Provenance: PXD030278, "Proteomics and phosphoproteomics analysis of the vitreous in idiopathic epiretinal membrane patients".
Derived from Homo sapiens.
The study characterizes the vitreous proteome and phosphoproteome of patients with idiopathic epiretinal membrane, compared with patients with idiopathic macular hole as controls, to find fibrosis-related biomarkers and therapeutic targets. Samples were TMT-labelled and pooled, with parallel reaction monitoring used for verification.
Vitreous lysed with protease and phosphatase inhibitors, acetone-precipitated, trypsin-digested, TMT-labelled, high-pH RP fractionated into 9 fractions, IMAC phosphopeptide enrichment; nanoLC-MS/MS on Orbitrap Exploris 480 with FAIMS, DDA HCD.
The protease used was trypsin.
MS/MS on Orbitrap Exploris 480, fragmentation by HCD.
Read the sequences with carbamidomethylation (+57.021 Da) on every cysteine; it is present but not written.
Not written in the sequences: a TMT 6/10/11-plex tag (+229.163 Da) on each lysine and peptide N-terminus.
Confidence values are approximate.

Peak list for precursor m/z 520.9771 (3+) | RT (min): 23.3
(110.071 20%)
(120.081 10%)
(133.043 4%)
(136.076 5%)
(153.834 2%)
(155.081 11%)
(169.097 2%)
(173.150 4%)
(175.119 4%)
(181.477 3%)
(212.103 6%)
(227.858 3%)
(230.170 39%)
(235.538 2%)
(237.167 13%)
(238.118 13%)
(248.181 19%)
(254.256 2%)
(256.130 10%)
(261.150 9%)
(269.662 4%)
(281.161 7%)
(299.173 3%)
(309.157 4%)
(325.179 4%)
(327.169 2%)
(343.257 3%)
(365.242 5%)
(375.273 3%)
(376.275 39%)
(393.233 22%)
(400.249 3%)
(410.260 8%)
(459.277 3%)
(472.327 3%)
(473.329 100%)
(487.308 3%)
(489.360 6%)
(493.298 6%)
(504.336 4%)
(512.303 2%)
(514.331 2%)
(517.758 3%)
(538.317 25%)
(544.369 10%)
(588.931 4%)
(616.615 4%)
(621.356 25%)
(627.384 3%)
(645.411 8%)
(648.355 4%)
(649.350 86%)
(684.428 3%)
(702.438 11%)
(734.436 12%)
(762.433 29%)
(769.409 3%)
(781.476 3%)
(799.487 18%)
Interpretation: YQQLPGTAPK (99%)
Calculated monoisotopic mass: 1559.9077 Da; Intensity explained: 72%; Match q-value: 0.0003; Measured neutral mass: 1559.909 Da; Order taken from the database: none
Peak identities: 473.329 y2, 649.350 b3, 376.275 y1, 230.170 intact tag, 762.433 b4, 621.356 a3, 393.233 b1, 799.487 y6, 238.118 int. PGT-H2O, 237.167 y2++, 734.436 a4, 155.081 int. PG, 702.438 y5, 544.369 y3, 256.130 int. PGT, 645.411 y4, 493.298 a2, 136.076 Imm-Y, 365.242 a1, 781.476 y6-H2O, 684.428 y5-H2O, 400.249 y6++, 169.097 int. AP, 327.169 int. PGTA, 512.303 y8-NH3++